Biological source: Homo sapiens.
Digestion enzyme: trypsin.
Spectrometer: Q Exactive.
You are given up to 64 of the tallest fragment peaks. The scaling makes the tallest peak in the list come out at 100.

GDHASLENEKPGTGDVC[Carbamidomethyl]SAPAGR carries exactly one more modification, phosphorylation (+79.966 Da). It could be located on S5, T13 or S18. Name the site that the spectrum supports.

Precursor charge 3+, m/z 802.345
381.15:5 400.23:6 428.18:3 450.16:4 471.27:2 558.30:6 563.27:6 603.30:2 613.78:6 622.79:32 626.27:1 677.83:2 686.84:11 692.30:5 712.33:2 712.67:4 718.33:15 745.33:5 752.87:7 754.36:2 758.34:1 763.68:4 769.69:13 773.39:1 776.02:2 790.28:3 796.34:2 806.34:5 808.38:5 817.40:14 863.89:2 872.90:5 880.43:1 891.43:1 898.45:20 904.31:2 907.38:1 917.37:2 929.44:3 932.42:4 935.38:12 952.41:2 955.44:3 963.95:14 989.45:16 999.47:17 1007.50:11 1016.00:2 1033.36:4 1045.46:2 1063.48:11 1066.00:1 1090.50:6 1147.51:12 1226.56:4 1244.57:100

With the modification at S5, the peptide reads GDHAS[Phospho]LENEKPGTGDVC[Carbamidomethyl]SAPAGR. Looking at y13 2+ at 622.79, y12 at 1147.51 and y13 at 1244.57, the match is with S5, not with T13. The ion evidence from y13 2+ at 622.79, y10 at 989.45 and y13 at 1244.57 matches a modified S5 and not a modification on S18.

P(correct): 0.99
What each peak is:
381.15: b4
400.23: y4
450.16: b5-H3PO4
471.27: y5
558.30: y6
563.27: b6-H3PO4
613.78: y13-H2O 2+
622.79: y13 2+
677.83: y14-H2O 2+
686.84: y14 2+
692.30: b7-H3PO4
718.33: y7
769.69: precursor-H3PO4 3+
790.28: b7
796.34: precursor-H2O 3+
806.34: b8-H3PO4
808.38: y16 2+
817.40: y8
863.89: y17-H2O 2+
872.90: y17 2+
904.31: b8
929.44: y18 2+
932.42: y9
935.38: b9-H3PO4
963.95: y19-H3PO4 2+
989.45: y10
999.47: y20-H3PO4 2+
1033.36: b9
1063.48: b10-H3PO4
1090.50: y11
1147.51: y12
1226.56: y13-H2O
1244.57: y13